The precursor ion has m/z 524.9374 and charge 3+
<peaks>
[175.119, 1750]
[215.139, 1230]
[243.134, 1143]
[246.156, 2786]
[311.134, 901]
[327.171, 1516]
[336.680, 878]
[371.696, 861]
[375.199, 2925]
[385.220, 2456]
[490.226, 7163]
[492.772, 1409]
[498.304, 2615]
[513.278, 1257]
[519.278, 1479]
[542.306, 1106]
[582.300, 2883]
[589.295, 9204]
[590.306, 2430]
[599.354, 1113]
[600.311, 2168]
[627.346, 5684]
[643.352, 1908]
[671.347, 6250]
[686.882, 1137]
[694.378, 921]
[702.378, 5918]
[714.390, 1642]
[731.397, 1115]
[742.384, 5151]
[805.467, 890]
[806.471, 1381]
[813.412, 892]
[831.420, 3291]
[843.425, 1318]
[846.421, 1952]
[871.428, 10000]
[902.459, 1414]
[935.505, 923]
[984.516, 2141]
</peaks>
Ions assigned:
175.119  y(1) +R
246.156  y(2) +A
375.199  y(3) +E
490.226  y(4) +D
589.295  y(5) +V
702.378  y(6) +L
831.420  y(7) +E
902.459  y(8) +A
385.220  b(3) +RDL
513.278  b(5) +GA
600.311  b(6) +S
671.347  b(7) +A
742.384  b(8) +A
371.696  b(8)++
871.428  b(9) +E
984.516  b(10) +L
813.412  y(7)-H2O
582.300  b(6)-H2O
327.171  b(7)-H2O++
643.352  a(7)
714.390  a(8)
215.139  internal EL-CO
243.134  internal EL
Candidates:
1. RDLGASAAELVDEAR - very high, 99%
Monoisotopic mass: 1571.7903 Da | Precursor error: +0.0 ppm | Bond coverage: 11 of 14 | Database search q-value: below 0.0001 | Species: Mycobacterium tuberculosis | Measured neutral mass: 1571.790 Da | Order not shown by the fragments: R1-L3, G4-A5
Likely co-fragmented peptide: RVEIEVDDDLIQK (3+), giving b(4) 498.304, b(5) 627.346, y(6) 731.397, y(7) 846.421

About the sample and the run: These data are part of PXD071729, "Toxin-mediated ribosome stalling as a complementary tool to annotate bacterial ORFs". Sample origin: Mycobacterium tuberculosis H37Rv. Cleavage enzyme: trypsin. Data were collected on Orbitrap Eclipse.